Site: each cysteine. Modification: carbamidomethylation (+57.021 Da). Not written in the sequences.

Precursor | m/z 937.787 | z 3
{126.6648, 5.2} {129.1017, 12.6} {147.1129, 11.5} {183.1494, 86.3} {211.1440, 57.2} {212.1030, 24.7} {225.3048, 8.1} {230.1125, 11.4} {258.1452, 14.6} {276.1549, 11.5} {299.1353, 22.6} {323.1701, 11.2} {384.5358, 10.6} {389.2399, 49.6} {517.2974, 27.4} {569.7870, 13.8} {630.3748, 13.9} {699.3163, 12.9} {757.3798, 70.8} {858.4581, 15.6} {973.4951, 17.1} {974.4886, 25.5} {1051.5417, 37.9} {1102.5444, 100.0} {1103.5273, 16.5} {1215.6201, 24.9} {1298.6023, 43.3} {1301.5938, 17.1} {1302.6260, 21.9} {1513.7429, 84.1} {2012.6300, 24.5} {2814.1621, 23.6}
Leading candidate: LPPQKEETQSCPNSLEDNNLQLEK
Conf.: 99%
PTMs: only the fixed ones
Formula: C117H191N33O45S
Monoisotopic mass: 2810.3393 Da
Intensity explained: 82%
Observed mass: 2810.339 Da
Residues whose order the peaks leave open: L1-P2, P3-Q9, P12-S14
Identified fragments: {"y9": 1102.5444, "a2": 183.1494, "y13": 1513.7429, "y13^2+": 757.3798, "b2": 211.1440, "y3": 389.2399, "b11": 1298.6023, "b9": 1051.5417, "y4": 517.2974, "y10": 1215.6201, "int. PN": 212.1030, "int. PNS": 299.1353, "y8": 973.4951, "y7": 858.4581, "y2-H2O": 258.1452, "y5": 630.3748, "b10^2+": 569.7870, "y1-H2O": 129.1017, "y1": 147.1129, "y2": 276.1549, "int. TQ": 230.1125, "int. PPQ": 323.1701}

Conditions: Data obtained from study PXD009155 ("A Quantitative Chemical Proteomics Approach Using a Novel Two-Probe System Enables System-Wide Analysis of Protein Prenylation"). Species listed for the study: Homo sapiens and Mus musculus. Digestion: trypsin. Spectrometer: Q Exactive.